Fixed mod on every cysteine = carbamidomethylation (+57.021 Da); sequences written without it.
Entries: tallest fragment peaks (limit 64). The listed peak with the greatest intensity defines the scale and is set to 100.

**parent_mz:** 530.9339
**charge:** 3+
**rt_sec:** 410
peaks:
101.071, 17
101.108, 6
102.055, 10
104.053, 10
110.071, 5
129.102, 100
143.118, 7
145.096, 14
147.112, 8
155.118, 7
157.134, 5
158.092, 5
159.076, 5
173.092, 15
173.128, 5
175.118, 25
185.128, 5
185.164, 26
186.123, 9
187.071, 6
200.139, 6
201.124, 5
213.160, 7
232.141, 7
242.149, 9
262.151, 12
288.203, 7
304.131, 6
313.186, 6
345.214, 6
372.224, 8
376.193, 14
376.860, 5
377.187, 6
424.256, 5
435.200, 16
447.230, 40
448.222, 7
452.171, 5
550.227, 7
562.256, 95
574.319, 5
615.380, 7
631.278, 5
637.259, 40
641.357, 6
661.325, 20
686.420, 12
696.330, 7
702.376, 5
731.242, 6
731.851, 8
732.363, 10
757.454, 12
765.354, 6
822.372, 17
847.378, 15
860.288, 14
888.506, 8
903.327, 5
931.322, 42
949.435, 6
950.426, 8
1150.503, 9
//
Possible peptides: {"KALQAEQGKSDMER": "confident, 99%"}
Elemental formula: C64H111N21O24S; Calculated monoisotopic mass: 1589.7832 Da; Mass error: -2.1 ppm; From protein: Axonemal dynein light intermediate polypeptide 1 (Dnali1, Q8BVN8); Precursor neutral mass: 1589.780 Da; Order not shown by the fragments: L3-Q4, A5-E6, M12-E13
Identified fragments: 101.071 -> immonium Q, 101.108 -> a1, 102.055 -> immonium E, 104.053 -> immonium M, 158.092 -> y1-NH3, 175.118 -> y1, 200.139 -> b2, 313.186 -> internal-ALQ, 424.256 -> b4-NH3, 435.200 -> y3, 550.227 -> y4, 631.278 -> y11-NH3++, 637.259 -> y5, 641.357 -> b6, 696.330 -> y12++, 731.851 -> y13++, 765.354 -> y6, 822.372 -> y7, 950.426 -> y8, 1150.503 -> y10
Likely also present: TAMAAAKAPTK/2 at m/z 530.79, with 147.112 -> y1, 173.092 -> b2, 304.131 -> b3, 345.214 -> y3, 615.380 -> y6, 686.420 -> y7, 757.454 -> y8

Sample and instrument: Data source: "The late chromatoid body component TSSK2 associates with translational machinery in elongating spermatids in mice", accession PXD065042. The sample is from Mus musculus. Testis lysate in 1% Triton X-100; co-IP with anti-TSSK2 or mouse IgG on Protein G Dynabeads; on-bead digestion; nano-LC C18 40 min gradient; Q Exactive HF DDA top-10 HCD; Mascot/Proteome Discoverer search. Recorded for this sample: strain: C57BL/6; material: testis lysate; treatment: anti-TSSK2 immunoprecipitation; extract: co-immunoprecipitation on Protein G beads. For digestion, trypsin was used. Peptides were fragmented with HCD and the spectra were recorded on Q Exactive HF.